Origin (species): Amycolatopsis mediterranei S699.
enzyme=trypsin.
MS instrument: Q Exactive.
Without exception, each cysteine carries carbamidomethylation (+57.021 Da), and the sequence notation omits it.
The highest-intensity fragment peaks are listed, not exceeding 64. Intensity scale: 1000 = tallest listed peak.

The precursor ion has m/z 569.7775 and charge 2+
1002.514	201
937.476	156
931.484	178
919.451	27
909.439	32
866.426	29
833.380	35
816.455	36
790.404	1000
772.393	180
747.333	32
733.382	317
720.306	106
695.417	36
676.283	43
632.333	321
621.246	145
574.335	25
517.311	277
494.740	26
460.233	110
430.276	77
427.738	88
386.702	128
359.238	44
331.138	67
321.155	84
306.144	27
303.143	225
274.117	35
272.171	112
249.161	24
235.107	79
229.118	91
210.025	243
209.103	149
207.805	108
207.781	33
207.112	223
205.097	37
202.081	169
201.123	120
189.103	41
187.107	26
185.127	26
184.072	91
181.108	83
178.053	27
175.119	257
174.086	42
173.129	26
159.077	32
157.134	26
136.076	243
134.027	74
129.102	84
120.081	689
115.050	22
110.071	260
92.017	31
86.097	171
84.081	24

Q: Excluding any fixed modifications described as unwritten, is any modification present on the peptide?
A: No modification to report.

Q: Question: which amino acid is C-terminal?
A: That is arginine (R).

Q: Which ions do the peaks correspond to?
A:
175.12 → y1 +R
359.24 → y3 +AI
430.28 → y4 +A
517.31 → y5 +S
632.33 → y6 +D
733.38 → y7 +T
790.40 → y8 +G
937.48 → y9 +F
115.05 → b2 +GG
202.08 → b3 +S
772.39 → y8-H2O
386.70 → y8-H2O++
919.45 → y9-H2O
460.23 → y9-H2O++
184.07 → b3-H2O
331.14 → b4-H2O
174.09 → a3
157.13 → internal AI-CO
159.08 → internal GT
185.13 → internal AI
205.10 → internal FG
207.11 → internal SF-CO
235.11 → internal SF
306.14 → internal FGT
86.10 → imm. L/I
120.08 → imm. F

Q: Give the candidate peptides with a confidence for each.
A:
#1 GGSFGTDSAAIR 99%